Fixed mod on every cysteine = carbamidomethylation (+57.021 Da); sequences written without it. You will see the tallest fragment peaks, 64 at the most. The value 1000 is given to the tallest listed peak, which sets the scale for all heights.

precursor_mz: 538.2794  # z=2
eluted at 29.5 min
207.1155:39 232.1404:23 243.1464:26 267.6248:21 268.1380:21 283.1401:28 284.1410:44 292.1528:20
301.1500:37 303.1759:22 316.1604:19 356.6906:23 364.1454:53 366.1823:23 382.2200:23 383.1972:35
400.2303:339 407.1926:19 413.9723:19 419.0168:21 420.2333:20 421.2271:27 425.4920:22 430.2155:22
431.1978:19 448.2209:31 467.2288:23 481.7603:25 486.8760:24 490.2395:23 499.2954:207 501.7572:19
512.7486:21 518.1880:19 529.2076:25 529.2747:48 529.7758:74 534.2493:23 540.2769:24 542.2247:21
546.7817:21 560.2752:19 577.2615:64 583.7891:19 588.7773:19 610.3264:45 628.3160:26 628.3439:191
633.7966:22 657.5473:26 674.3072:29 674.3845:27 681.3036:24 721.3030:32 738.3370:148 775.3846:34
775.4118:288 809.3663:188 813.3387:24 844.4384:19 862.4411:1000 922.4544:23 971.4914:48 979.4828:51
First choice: NVSFEVPAGR
Confidence: almost certain, 99%
Modifications: none
Molecular formula: C47H74N14O15
Calculated monoisotopic mass: 1074.5458 Da
Explained intensity: 63%
Source protein: ABC transporter ATP-binding protein (CCNA_03408, A0A0H3CC83)
Species: Caulobacter vibrioides
Residues the ladder does not order: N1-V2, G9-R10
Fragment annotation:
| m/z | ion |
|---|---|
| 232.1404 | y2 |
| 283.1401 | b3-H2O |
| 301.1500 | b3 |
| 303.1759 | y3 |
| 382.2200 | y4-H2O |
| 383.1972 | y4-NH3 |
| 400.2303 | y4 |
| 430.2155 | b4-H2O |
| 431.1978 | b4-NH3 |
| 448.2209 | b4 |
| 499.2954 | y5 |
| 529.2747 | precursor-H2O++ |
| 529.7758 | precursor-NH3++ |
| 577.2615 | b5 |
| 610.3264 | y6-H2O |
| 628.3439 | y6 |
| 775.4118 | y7 |
| 844.4384 | y8-H2O |
| 862.4411 | y8 |

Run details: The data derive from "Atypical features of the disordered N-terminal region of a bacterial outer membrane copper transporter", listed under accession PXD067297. The sample was obtained from Caulobacter vibrioides NA1000. Proteolysis: trypsin. Note that the instrument was timsTOF Pro.